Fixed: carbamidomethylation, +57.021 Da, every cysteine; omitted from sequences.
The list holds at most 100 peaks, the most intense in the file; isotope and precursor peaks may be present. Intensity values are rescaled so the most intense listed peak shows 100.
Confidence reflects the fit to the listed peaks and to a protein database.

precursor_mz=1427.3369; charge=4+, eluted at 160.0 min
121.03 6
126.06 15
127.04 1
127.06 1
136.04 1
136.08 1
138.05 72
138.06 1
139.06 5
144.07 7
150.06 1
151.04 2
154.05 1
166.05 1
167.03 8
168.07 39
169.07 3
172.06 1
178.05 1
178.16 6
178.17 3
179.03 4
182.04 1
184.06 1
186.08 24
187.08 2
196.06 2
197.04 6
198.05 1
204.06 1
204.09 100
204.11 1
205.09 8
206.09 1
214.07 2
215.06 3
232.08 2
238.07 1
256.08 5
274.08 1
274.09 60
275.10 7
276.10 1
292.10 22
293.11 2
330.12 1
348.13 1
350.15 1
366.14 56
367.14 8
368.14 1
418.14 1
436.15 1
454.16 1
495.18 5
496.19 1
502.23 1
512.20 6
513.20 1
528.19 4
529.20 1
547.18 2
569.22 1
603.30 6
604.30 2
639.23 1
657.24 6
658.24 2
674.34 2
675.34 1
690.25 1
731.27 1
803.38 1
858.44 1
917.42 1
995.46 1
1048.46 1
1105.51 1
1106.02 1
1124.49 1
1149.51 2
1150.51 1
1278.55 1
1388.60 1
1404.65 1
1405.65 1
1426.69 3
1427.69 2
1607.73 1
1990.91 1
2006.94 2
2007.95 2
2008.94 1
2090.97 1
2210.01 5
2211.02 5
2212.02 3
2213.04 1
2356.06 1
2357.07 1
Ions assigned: 603.30 -> y5; 674.34 -> y6 +A; 917.42 -> y8 +NE; 1149.51 -> y10 +TM; 138.05 -> oxonium HexNAc fragment; 144.07 -> oxonium HexNAc fragment; 168.07 -> oxonium HexNAc-2H2O; 186.08 -> oxonium HexNAc-H2O; 204.09 -> oxonium HexNAc; 274.09 -> oxonium NeuAc-H2O; 292.10 -> oxonium NeuAc; 366.14 -> oxonium HexHexNAc; 512.20 -> oxonium HexHexNAcFuc; 528.19 -> oxonium Hex2HexNAc; 657.24 -> oxonium HexHexNAcNeuAc; 2006.94 -> Y0; 2210.01 -> Y1; 139.06 -> oxonium HexNAc fragment isotope; 169.07 -> oxonium HexNAc-2H2O isotope; 187.08 -> oxonium HexNAc-H2O isotope; 205.09 -> oxonium HexNAc isotope; 206.09 -> oxonium HexNAc 2nd isotope; 275.10 -> oxonium NeuAc-H2O isotope; 276.10 -> oxonium NeuAc-H2O 2nd isotope; 293.11 -> oxonium NeuAc isotope; 367.14 -> oxonium HexHexNAc isotope; 368.14 -> oxonium HexHexNAc 2nd isotope; 513.20 -> oxonium HexHexNAcFuc isotope; 604.30 -> y5 isotope; 658.24 -> oxonium HexHexNAcNeuAc isotope; 675.34 -> y6 isotope; 1150.51 -> y10 isotope; 2007.95 -> Y0 isotope; 2008.94 -> Y0 2nd isotope; 2211.02 -> Y1 isotope; 2212.02 -> Y1 2nd isotope; 2213.04 -> Y1 3rd isotope
ID: AVISMLNETMNEAPEETK, glycosylated (about 3697 Da of glycan, composition uncertain), taking the precursor as the M+2 isotope peak
Certainty: 0.90
Neutral mass: 5705.318 Da

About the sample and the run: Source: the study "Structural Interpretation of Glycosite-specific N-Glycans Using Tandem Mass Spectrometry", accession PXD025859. Sample details: organism: Mus musculus; material: brain; treatment: untreated; extract: C18 desalting, MAX then HILIC glycopeptide enrichment. Enzyme used for proteolysis: trypsin. The instrument was Orbitrap Fusion Lumos, and the fragmentation method was HCD.